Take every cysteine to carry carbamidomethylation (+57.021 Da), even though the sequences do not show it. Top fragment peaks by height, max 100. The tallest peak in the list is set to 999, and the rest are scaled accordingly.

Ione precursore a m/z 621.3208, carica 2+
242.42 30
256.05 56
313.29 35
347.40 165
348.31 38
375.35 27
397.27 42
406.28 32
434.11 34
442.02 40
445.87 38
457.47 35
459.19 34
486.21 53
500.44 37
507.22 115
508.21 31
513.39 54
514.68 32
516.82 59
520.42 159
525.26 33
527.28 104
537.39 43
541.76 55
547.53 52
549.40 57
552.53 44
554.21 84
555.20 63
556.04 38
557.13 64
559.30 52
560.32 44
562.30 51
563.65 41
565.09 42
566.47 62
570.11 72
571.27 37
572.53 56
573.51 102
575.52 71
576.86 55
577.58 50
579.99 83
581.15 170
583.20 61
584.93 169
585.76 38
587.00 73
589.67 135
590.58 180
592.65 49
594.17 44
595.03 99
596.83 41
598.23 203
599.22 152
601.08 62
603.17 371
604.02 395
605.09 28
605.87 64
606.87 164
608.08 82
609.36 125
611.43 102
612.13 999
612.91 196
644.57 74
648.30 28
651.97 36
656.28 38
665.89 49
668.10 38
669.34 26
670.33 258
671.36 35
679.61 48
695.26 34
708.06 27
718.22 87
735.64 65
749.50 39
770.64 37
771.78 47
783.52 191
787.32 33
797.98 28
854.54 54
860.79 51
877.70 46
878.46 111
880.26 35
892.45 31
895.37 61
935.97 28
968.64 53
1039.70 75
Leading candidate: TTANAIYCPPK[+6.0201]
ID confidence: 99%
Calculated mass: 1240.6217 Da
Error: +4.3 ppm
Matched intensity: 27%
Backbone bonds with an ion: 6 of 10
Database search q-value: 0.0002
Source protein: 26S proteasome non-ATPase regulatory subunit 11 (Psmd11, Q8BG32)
Taxon: Mus musculus
Order not shown by the fragments: A3-N4, P9-K11
Labelled peaks:
* 347.40 = y(3)+
* 507.22 = y(4)+
* 670.33 = y(5)+
* 783.52 = y(6)+
* 854.54 = y(7)+
* 520.42 = y(9)++
* 459.19 = b(5)+
* 895.37 = b(8)+
* 554.21 = b(6)-H2O+
* 878.46 = b(8)-NH3+
* 612.13 = precursor-H2O++
* 508.21 = y(4)+ isotope
* 671.36 = y(5)+ isotope

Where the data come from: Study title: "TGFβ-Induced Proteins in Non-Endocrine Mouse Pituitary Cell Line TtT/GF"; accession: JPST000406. Species sampled: Mus musculus. Sample details: strain: TtT/GF; material: cultured cells; silac mix: vehicle (light) and TGFβ (heavy); fraction: fraction 20. Proteins were cut into peptides with trypsin. Instrument | LTQ Orbitrap. MS2 resolution: low (0.5 m/z tolerance).